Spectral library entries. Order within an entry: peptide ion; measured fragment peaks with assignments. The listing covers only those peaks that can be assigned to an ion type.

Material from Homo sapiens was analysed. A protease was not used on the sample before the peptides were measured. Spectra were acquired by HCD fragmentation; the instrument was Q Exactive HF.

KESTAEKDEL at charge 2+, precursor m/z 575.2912
84.046 <3.71> [imm. E-18] 84.082 <100.00> [imm. K-17] 86.098 <7.74> [imm. L/I] 101.109 <7.14> [a1] 102.056 <3.70> [imm. E] 132.103 <4.39> [y1] 240.136 <23.24> [b2-18] 241.120 <4.47> [b2-17]
243.136 <11.61> [y2-18] 258.147 <10.01> [b2] 345.180 <2.43> [b3] 373.175 <2.89> [int EKD] 389.170 <4.71> [int ESTA] 436.707 <3.01> [b8-17^2] 445.220 <7.13> [b8^2] 500.736 <2.34> [b9-18^2]
501.231 <5.02> [b9-17^2] 504.271 <7.93> [y4] 509.742 <11.83> [b9^2] 517.266 <2.56> [b5] 566.284 <4.27> [parent-18^2] 566.778 <7.51> [parent-17^2] 633.315 <4.78> [y5] 646.307 <5.78> [b6]
704.355 <4.11> [y6] 774.405 <5.16> [b7] 871.422 <2.24> [b8-18] 874.421 <2.79> [y8-18] 889.432 <2.37> [b8] 892.433 <11.50> [y8] 1003.462 <2.16> [y9-18] 1021.477 <6.94> [y9]
Estimated confidence: secure, 99%

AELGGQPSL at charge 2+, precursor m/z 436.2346
70.066 <90.53> [imm. P] 84.046 <10.13> [imm. E-18] 86.098 <100.00> [imm. L/I] 101.072 <10.28> [imm. Q] 102.056 <25.39> [imm. E] 115.051 <3.44> [int GG] 132.103 <39.65> [y1] 143.119 <4.73> [int LG-28]
157.099 <14.26> [int PS-28] 167.083 <6.08> [int PS-18] 171.114 <11.15> [int LG] 173.094 <74.27> [a2] 185.094 <31.47> [int PS] 186.089 <7.84> [int GQ] 201.089 <78.81> [b2] 201.125 <3.07> [y2-18]
219.136 <18.38> [y2] 225.125 <3.07> [int EL-18] 228.136 <3.13> [int LGG] 243.111 <16.17> [int GGQ] 243.136 <2.82> [int EL] 298.179 <13.32> [y3-18] 314.173 <8.41> [b3] 316.189 <66.65> [y3]
356.196 <24.16> [int LGGQ] 371.196 <3.36> [b4] 428.218 <2.96> [b5] 538.265 <3.23> [b6-18] 539.252 <3.77> [b6-17] 556.279 <7.68> [b6]
Estimated confidence: secure, 99%

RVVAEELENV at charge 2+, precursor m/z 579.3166
84.046 <17.68> [imm. E-18] 86.098 <92.04> [imm. L/I] 87.057 <27.81> [imm. N] 102.056 <51.27> [imm. E] 118.088 <21.84> [y1] 173.094 <14.67> [int AE-28] 201.089 <8.42> [int AE] 214.121 <7.00> [y2-18]
215.105 <41.19> [y2-17] 215.141 <6.00> [int EL-28] 226.084 <14.76> [int EN-18] 232.131 <40.21> [y2] 243.136 <14.39> [int EL] 244.095 <9.35> [int EN] 342.690 <5.15> [b6^2] 343.164 <4.28> [y3-18]
355.249 <12.02> [b3] 426.286 <11.85> [b4] 555.329 <27.27> [b5] 656.377 <9.44> [a6] 666.360 <3.69> [b6-18] 684.373 <100.00> [b6] 769.464 <13.90> [a7] 779.447 <6.05> [b7-18]
797.458 <50.24> [b7] 898.506 <19.09> [a8] 908.488 <3.71> [b8-18] 926.502 <60.16> [b8] 1040.544 <11.72> [b9]
Estimated confidence: secure, 99%

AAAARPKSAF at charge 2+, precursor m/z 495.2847
70.066 <81.80> [imm. P] 84.082 <100.00> [imm. K-17] 115.088 <74.17> [a2] 120.082 <22.38> [imm. F] 143.083 <67.65> [b2] 166.088 <36.53> [y1] 214.120 <9.83> [b3] 237.126 <12.05> [y2]
377.226 <8.67> [b8^2] 412.744 <15.07> [b9^2] 424.246 <14.71> [y8^2] 441.259 <10.46> [b5] 459.765 <12.31> [y9^2] 549.310 <7.43> [y5] 666.410 <11.81> [b7] 753.440 <8.52> [b8]
776.447 <12.13> [y7] 847.485 <27.92> [y8]
Estimated confidence: secure, 99%

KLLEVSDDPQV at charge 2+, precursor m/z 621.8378
86.098 <24.69> [imm. L/I] 101.072 <18.97> [imm. Q] 101.109 <3.12> [a1] 102.056 <6.35> [imm. E] 118.088 <14.05> [y1] 185.094 <4.04> [int DP-28] 187.109 <2.89> [int VS] 198.125 <5.44> [int PQ-28]
213.089 <5.48> [int DP] 226.121 <64.75> [int PQ] 228.136 <10.85> [y2-18] 229.120 <14.04> [y2-17] 242.188 <5.83> [b2] 243.136 <7.37> [int LE] 246.147 <6.84> [y2] 318.096 <9.34> [int SDD]
326.174 <50.34> [y3-17] 337.263 <3.60> [b3-18] 341.148 <4.85> [int DPQ] 342.205 <3.84> [int LEV] 343.201 <40.94> [y3] 355.273 <11.19> [b3] 356.221 <4.82> [int LLE] 415.151 <3.74> [int SDDP]
417.165 <6.20> [int VSDD] 466.307 <3.48> [b4-18] 484.317 <13.18> [b4] 499.270 <2.93> [b9^2] 555.391 <6.92> [a5] 565.375 <4.03> [b5-18] 583.386 <27.20> [b5] 670.420 <4.91> [b6]
767.438 <2.65> [b7-18] 785.448 <12.98> [b7] 882.464 <10.83> [b8-18] 900.475 <100.00> [b8] 997.526 <4.68> [b9] 1125.592 <6.71> [b10]
Estimated confidence: secure, 99%